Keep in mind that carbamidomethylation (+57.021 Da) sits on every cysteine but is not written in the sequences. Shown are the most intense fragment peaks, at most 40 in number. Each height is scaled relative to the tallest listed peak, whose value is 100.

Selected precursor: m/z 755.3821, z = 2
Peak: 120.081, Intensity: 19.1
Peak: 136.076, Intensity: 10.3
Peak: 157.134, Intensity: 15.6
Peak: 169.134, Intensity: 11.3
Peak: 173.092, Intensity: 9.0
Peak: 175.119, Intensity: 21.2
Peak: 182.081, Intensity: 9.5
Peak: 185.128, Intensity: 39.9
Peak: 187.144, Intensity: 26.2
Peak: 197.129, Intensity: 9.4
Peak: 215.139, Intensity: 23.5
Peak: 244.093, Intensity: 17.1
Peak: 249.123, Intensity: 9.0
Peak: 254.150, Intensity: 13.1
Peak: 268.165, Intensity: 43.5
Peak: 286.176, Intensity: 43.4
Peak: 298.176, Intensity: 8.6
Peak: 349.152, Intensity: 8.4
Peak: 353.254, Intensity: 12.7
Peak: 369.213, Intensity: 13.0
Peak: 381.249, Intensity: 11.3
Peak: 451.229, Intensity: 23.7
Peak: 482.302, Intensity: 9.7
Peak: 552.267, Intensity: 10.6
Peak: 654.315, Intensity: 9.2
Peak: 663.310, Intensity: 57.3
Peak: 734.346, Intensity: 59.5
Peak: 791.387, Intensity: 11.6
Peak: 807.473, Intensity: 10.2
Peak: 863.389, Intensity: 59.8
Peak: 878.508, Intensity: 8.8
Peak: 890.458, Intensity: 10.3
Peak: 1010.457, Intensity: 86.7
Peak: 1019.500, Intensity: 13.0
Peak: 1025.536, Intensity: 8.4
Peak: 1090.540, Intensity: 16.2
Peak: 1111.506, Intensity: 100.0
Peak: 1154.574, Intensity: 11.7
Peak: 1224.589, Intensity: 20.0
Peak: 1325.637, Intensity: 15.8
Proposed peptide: not identified
Precursor neutral mass: 1508.750 Da

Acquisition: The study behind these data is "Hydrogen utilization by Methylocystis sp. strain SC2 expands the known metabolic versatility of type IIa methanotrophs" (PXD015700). The sample was obtained from Methylocystis hydrogenophila. Sample details: strain: SC2; material: cells. Cleavage enzyme: trypsin. Measurements were performed with Q Exactive as the instrument.